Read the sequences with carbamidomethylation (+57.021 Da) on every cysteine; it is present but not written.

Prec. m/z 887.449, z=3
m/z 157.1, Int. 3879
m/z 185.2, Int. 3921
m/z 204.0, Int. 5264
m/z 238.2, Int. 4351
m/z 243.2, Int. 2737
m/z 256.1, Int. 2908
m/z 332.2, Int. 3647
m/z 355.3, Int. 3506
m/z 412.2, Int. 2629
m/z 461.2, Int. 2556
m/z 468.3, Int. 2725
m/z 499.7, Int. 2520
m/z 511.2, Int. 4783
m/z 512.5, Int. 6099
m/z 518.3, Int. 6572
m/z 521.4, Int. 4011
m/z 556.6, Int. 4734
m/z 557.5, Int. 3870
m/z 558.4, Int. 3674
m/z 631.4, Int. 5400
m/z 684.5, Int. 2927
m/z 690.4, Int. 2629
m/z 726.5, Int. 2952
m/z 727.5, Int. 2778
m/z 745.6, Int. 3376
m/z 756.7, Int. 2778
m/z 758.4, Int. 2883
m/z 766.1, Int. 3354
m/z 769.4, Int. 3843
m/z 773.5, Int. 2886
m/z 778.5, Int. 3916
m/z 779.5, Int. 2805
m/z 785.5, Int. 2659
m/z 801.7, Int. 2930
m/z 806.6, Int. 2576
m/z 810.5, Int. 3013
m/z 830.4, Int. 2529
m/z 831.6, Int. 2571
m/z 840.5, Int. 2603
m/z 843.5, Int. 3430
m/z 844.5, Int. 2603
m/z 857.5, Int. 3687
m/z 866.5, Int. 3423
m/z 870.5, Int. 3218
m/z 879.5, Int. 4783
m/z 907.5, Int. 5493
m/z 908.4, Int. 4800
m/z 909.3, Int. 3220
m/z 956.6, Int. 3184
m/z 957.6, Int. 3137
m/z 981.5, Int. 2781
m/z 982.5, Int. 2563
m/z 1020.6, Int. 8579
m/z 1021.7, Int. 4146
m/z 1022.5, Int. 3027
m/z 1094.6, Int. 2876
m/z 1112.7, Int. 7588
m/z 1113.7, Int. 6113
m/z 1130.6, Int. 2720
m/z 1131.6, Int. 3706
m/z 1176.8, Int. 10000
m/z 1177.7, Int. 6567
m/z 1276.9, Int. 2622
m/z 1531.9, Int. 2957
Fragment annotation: 332.2 [y3 +QGK], 461.2 [y4 +E], 518.3 [y5 +G], 631.4 [y6 +L], 778.5 [y7 +M[+15.9949]], 907.5 [y8 +E], 1020.6 [y9 +L], 1176.8 [y11 +GV], 766.1 [y15^2+], 801.7 [y16^2+ +A], 185.2 [b2 +LA], 857.5 [b8], 1130.6 [b11 +TTA], 840.5 [b8-NH3], 1112.7 [b11-H2O], 684.5 [b14-H2O^2+], 157.1 [a2], 1021.7 [y9 13C], 1113.7 [b11-H2O 13C], 1177.7 [y11 13C]
Peptide call: LANCVADLTTAPSAVGVLEM[+15.9949]LGEQGK (almost certain)
Mods: oxidation on M20; Monoisotopic mass: 2659.3197 Da; Share of listed intensity explained: 40%; Backbone bonds with an ion: 12 of 25; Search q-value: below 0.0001; From protein: Uncharacterized protein (TGME49_284620, S8FB83)

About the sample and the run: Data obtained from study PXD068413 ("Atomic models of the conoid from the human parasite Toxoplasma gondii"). Organism of origin: Toxoplasma gondii. Digestion enzyme: trypsin. Instrument for these spectra: Orbitrap Eclipse. Low-resolution MS/MS; allow 0.5 m/z on fragment masses.